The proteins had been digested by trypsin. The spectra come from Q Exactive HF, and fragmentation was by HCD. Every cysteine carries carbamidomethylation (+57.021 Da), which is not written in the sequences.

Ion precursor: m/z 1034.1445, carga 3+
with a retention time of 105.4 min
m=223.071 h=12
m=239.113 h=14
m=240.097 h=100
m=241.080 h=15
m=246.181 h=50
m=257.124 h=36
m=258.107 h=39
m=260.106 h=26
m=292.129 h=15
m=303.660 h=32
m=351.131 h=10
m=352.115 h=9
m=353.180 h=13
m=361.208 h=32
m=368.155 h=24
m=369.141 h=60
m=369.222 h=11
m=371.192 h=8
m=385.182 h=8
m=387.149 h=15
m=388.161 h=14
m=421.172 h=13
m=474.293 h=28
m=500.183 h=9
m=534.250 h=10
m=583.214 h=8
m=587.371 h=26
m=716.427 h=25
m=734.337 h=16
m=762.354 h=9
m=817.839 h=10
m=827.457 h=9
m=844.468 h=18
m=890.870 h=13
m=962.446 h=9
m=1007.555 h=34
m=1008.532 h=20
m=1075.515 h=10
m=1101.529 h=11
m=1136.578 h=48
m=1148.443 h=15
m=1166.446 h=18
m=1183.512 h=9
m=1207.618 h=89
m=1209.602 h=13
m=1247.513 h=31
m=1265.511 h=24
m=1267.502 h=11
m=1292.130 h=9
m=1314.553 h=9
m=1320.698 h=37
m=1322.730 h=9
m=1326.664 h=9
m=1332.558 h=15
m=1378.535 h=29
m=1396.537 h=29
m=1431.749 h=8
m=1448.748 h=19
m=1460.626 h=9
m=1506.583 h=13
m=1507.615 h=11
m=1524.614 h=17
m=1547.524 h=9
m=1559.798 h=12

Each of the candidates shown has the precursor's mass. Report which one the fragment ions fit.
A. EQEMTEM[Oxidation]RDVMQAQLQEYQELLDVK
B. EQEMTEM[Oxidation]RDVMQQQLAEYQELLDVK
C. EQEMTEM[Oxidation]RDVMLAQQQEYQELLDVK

The answer is B, EQEMTEM[Oxidation]RDVMQQQLAEYQELLDVK. Matched fragment ions of the b and y series: 15 for A, 19 for B and 14 for C.

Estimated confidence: very high
Fragment assignments: [(240.10, "b2-H2O"), (241.08, "b2-NH3"), (246.18, "y2"), (257.12, "internal-QQ"), (258.11, "b2"), (260.11, "internal-MQ"), (292.13, "internal-YQ"), (353.18, "internal-QEL-H2O"), (361.21, "y3"), (369.14, "b3-H2O"), (371.19, "internal-QEL"), (385.18, "internal-QQQ"), (387.15, "b3"), (388.16, "internal-MQQ"), (421.17, "internal-EYQ"), (474.29, "y4"), (500.18, "b4-H2O"), (587.37, "y5"), (716.43, "y6"), (817.84, "b13-H2O^2"), (827.46, "y7-NH3"), (844.47, "y7"), (890.87, "b14^2"), (1007.56, "y8"), (1136.58, "y9"), (1148.44, "b9-H2O"), (1166.45, "b9"), (1207.62, "y10"), (1247.51, "b10-H2O"), (1265.51, "b10"), (1292.13, "y21^2"), (1320.70, "y11"), (1332.56, "b11-CH4SO"), (1378.54, "b11-H2O"), (1396.54, "b11"), (1431.75, "y12-NH3"), (1448.75, "y12"), (1506.58, "b12-H2O"), (1524.61, "b12"), (1559.80, "y13-NH3")]